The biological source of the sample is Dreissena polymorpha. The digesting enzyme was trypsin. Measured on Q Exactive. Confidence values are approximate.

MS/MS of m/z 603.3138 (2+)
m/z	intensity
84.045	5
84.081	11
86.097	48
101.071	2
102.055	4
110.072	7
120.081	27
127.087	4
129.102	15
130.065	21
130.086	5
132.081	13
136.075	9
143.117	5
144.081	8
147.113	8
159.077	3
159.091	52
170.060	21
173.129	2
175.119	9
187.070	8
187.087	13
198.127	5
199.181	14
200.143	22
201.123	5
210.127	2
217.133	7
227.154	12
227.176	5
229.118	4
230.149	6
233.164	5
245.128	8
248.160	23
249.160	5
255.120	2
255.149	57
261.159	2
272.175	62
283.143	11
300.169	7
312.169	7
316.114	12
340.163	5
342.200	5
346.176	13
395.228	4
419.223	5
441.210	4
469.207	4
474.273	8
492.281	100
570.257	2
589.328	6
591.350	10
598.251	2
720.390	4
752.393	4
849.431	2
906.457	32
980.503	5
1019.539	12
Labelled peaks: 147.113 -> y1 +K; 248.160 -> y2 +T; 395.228 -> y3 +F; 492.281 -> y4 +P; 591.350 -> y5 +V; 720.390 -> y6 +E; 849.431 -> y7 +E; 906.457 -> y8 +G; 1019.539 -> y9 +L; 300.169 -> b2 +WL; 129.102 -> y1-H2O; 130.086 -> y1-NH3; 230.149 -> y2-H2O; 474.273 -> y4-H2O; 272.175 -> a2; 159.077 -> int. GE-CO; 187.070 -> int. GE; 201.123 -> int. EV-CO; 217.133 -> int. PF-CO; 229.118 -> int. EV; 245.128 -> int. PF; 316.114 -> int. GEE; 346.176 -> int. PFT; 84.045 -> Imm-E-H2O; 84.081 -> Imm-K-NH3; 86.097 -> Imm-L/I; 102.055 -> Imm-E; 120.081 -> Imm-F; 159.091 -> Imm-W
Call: WLGEEVPFTK
Match probability: 0.99
Alternatives: -
Mods: none | Intensity explained: 62% | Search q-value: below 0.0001 | Protein: Coactosin-like protein (DPMN_149713, A0A9D4J1C8) | Organism: Dreissena polymorpha | Measured neutral mass: 1204.613 Da | Stretches of unproven order: none